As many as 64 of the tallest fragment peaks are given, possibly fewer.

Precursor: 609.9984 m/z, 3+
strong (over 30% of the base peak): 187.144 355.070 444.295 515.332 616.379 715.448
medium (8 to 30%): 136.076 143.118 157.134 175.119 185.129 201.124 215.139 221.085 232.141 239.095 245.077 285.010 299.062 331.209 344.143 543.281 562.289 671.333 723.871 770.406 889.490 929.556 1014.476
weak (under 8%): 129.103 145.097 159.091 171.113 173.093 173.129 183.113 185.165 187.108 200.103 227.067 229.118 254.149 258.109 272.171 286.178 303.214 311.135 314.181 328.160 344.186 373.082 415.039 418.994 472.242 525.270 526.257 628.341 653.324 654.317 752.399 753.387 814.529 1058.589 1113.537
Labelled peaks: 145.097: internal TA-CO | 157.134: internal AI-CO | 173.093: internal TA | 173.129: internal VT-CO | 175.119: y1 | 183.113: internal VT-H2O | 185.129: internal AI | 187.144: a2 | 200.103: internal QA | 201.124: internal VT | 215.139: b2 | 227.067: internal ED-H2O | 229.118: internal VE | 232.141: y2 | 245.077: internal ED | 258.109: internal EQ | 286.178: internal TAI | 314.181: y3-NH3 | 328.160: internal QAQ | 331.209: y3 | 344.186: b3 | 444.295: y4 | 472.242: b4 | 515.332: y5 | 525.270: b5-H2O | 526.257: b5-NH3 | 543.281: b5 | 616.379: y6 | 653.324: b6-H2O | 654.317: b6-NH3 | 671.333: b6 | 715.448: y7 | 752.399: b7-H2O | 753.387: b7-NH3 | 770.406: b7 | 1014.476: b9 | 1058.589: y10 | 1113.537: b10
Candidates, best first:
#1 TLEQAQVEDVVTAIVGR (secure, 99%)
PTMs: none; Monoisotopic mass: 1826.9738 Da; Error: -0.2 ppm; Bonds covered: 14 of 16; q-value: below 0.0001; Protein: Secreted protein (FRAAL0022, Q0RUN4); Taxon: Frankia alni

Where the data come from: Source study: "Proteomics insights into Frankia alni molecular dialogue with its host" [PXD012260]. The sample was sourced from Frankia alni ACN14a. Conditions of this sample: strain: ACN14a. Digestion protease: trypsin. For these measurements the instrument was Q Exactive.